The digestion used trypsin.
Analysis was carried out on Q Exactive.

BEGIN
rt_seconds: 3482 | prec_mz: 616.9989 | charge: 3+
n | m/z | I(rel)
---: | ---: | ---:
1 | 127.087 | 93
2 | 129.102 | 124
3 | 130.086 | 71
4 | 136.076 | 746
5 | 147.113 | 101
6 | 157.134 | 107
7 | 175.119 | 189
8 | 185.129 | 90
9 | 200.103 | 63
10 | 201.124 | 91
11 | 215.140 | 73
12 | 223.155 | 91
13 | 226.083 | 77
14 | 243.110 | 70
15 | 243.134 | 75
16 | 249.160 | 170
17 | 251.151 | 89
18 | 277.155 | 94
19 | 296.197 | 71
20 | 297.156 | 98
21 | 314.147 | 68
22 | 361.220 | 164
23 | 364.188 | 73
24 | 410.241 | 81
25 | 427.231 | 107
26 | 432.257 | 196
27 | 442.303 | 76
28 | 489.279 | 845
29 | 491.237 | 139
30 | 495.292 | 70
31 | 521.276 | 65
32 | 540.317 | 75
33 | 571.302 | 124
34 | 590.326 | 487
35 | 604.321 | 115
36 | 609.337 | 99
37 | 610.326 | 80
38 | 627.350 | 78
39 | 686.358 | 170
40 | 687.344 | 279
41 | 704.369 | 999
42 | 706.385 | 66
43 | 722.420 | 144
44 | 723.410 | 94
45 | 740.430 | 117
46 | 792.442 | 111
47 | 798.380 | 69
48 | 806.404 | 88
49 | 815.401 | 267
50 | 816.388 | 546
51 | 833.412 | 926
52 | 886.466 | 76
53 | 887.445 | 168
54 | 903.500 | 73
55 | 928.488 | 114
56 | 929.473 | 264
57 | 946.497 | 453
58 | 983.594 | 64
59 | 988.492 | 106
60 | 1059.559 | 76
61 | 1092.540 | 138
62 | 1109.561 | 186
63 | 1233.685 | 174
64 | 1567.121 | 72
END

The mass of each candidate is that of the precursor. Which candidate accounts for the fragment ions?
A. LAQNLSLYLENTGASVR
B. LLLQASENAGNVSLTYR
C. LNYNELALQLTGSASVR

Choose A, LAQNLSLYLENTGASVR.

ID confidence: 99%
Ion assignments:
704.369 y7+
833.412 y8+
489.279 y5+
136.076 Imm-Y
816.388 y8-NH3+
590.326 y6+
946.497 y9+
687.344 y7-NH3+
815.401 y8-H2O+
929.473 y9-NH3+
432.257 y4+
175.119 y1+
1109.561 y10+
249.160 LY-CO internal
686.358 y7-H2O+
361.220 y3+
722.420 b7-H2O+
1092.540 y10-NH3+
740.430 b7+
928.488 y9-H2O+
427.231 b4+
157.134 a2+
609.337 b6-H2O+
723.410 b7-NH3+
277.155 LY internal
201.124 LS internal
185.129 b2+
610.326 b6-NH3+
627.350 b6+
886.466 b8-NH3+
243.134 LE internal
540.317 b5+
364.188 SLY internal
903.500 b8+
215.140 LE-CO internal
243.110 QN internal
314.147 AQN internal
200.103 AQ internal